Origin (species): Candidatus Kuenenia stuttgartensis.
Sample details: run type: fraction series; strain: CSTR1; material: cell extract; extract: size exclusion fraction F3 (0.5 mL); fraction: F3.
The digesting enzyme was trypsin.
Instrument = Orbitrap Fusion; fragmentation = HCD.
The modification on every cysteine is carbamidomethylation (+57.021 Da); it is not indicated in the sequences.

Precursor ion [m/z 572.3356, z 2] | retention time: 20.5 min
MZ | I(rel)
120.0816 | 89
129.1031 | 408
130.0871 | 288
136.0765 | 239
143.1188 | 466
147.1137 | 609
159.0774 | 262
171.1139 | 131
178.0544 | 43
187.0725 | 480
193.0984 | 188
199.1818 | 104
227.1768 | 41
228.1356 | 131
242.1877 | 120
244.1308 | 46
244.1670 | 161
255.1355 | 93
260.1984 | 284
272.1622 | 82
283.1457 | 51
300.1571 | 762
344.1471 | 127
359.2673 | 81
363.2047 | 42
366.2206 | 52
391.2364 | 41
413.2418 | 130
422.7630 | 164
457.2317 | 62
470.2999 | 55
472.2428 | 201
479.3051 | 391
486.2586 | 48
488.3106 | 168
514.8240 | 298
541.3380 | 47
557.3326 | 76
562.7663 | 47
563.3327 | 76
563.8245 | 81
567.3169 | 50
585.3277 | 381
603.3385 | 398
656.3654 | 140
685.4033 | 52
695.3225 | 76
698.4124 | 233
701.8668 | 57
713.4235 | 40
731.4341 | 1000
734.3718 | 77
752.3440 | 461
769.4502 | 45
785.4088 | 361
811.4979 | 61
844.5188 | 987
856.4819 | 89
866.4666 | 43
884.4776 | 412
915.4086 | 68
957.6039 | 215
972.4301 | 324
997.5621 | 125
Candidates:
#1 DALLKDEVIK, probability 99%
PTMs: none | Elemental formula: C51H90N12O17 | Calculated monoisotopic mass: 1142.6547 Da | Backbone bonds with an ion: 9 of 9 | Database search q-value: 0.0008 | Source protein: Putative membrane protein (KsCSTR_19070, Q1Q2F9) | Position in protein: 24-33 | Taxon: Kuenenia stuttgartiensis | Stretches of unproven order: none
Ion assignments: {"129.1031": "y(1)-H2O", "130.0871": "y(1)-NH3", "147.1137": "y(1)", "159.0774": "a(2)", "187.0725": "b(2)", "199.1818": "int LL-CO", "227.1768": "int LL", "242.1877": "y(2)-H2O", "244.1308": "int KD", "260.1984": "y(2)", "272.1622": "a(3)", "300.1571": "b(3)", "344.1471": "int DEV", "359.2673": "y(3)", "366.2206": "y(6)++", "413.2418": "b(4)", "422.7630": "y(7)++", "457.2317": "int DEVI", "470.2999": "y(4)-H2O", "472.2428": "int KDEV", "479.3051": "y(8)++", "486.2586": "int LKDE", "488.3106": "y(4)", "514.8240": "y(9)++", "541.3380": "b(5)", "563.3327": "prec-H2O++", "563.8245": "prec-NH3++", "585.3277": "y(5)-H2O", "603.3385": "y(5)", "656.3654": "b(6)", "713.4235": "y(6)-H2O", "731.4341": "y(6)", "785.4088": "b(7)", "844.5188": "y(7)", "856.4819": "a(8)", "866.4666": "b(8)-H2O", "884.4776": "b(8)", "957.6039": "y(8)", "997.5621": "b(9)"}